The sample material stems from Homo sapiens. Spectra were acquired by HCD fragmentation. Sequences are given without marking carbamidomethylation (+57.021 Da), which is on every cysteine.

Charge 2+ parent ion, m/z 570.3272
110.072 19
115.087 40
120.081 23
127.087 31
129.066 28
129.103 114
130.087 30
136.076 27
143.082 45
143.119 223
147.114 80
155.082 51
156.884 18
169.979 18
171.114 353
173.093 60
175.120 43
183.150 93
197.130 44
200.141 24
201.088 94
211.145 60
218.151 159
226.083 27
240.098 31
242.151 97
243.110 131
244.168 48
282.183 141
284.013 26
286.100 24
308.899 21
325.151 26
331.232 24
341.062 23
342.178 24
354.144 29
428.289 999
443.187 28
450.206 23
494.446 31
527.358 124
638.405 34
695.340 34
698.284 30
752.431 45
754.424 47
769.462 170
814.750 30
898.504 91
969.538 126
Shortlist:
  VAAENQVPLAK, 99%
Molecular formula: C50H86N14O16 | Precursor mass error: +4.6 ppm | Intensity explained: 83% | Backbone bonds with an ion: 8 of 10 | Protein match: Cadherin-2 (CDH2, P19022) | Protein's organism: Homo sapiens | Observed mass: 1138.640 Da
Identified fragments:
* 147.114 = y1+
* 218.151 = y2+
* 331.232 = y3+
* 428.289 = y4+
* 527.358 = y5+
* 769.462 = y7+
* 898.504 = y8+
* 969.538 = y9+
* 171.114 = b2+
* 242.151 = b3+
* 129.103 = y1-H2O+
* 130.087 = y1-NH3+
* 200.141 = y2-H2O+
* 752.431 = y7-NH3+
* 695.340 = b7-NH3+
* 143.119 = a2+
* 115.087 = internal AA-CO
* 143.082 = internal AA
* 173.093 = internal AE-CO
* 183.150 = internal PL-CO
* 197.130 = internal VP
* 201.088 = internal AE
* 211.145 = internal PL
* 243.110 = internal NQ
* 282.183 = internal PLA
* 342.178 = internal NQV
* 443.187 = internal AENQ